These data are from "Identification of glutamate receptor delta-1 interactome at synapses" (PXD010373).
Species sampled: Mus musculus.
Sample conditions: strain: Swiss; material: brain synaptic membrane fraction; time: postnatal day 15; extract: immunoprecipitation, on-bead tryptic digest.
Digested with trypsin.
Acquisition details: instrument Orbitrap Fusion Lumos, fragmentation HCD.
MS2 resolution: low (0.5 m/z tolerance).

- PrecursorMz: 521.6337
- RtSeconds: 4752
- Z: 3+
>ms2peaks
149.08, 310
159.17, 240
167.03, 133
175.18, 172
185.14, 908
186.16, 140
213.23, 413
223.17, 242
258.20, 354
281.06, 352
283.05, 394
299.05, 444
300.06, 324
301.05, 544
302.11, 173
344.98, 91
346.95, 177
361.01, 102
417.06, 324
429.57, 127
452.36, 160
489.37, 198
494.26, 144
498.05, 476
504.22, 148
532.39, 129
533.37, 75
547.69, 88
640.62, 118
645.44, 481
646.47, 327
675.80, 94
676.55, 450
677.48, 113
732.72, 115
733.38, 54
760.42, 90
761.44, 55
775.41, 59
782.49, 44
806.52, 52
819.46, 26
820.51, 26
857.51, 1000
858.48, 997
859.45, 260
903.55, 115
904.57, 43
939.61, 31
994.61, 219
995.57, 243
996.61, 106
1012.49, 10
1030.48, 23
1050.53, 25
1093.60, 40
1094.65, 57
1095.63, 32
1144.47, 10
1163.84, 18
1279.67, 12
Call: VLAWVHPDLPLFR (99%)
Modifications: none
Molecular formula: C77H115N19O16
Calculated monoisotopic mass: 1561.8769 Da
Explained intensity: 39%
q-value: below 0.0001
Taxon: Mus musculus
Residues whose order the peaks leave open: P10-F12
Labelled peaks: {"y1 +R": 175.18, "y4 +PLF": 532.39, "y5 +L": 645.44, "y6 +D": 760.42, "y7 +P": 857.51, "y7 2+": 429.57, "y8 +H": 994.61, "y8 2+": 498.05, "y9 +V": 1093.60, "y9 2+": 547.69, "y10 +W": 1279.67, "y10 2+": 640.62, "y11 2+ +A": 675.80, "y12 2+ +L": 732.72, "b2 +VL": 213.23, "b4-H2O": 452.36, "b6-H2O 2+": 344.98, "a2": 185.14, "Imm-W": 159.17, "y6 isotope": 761.44}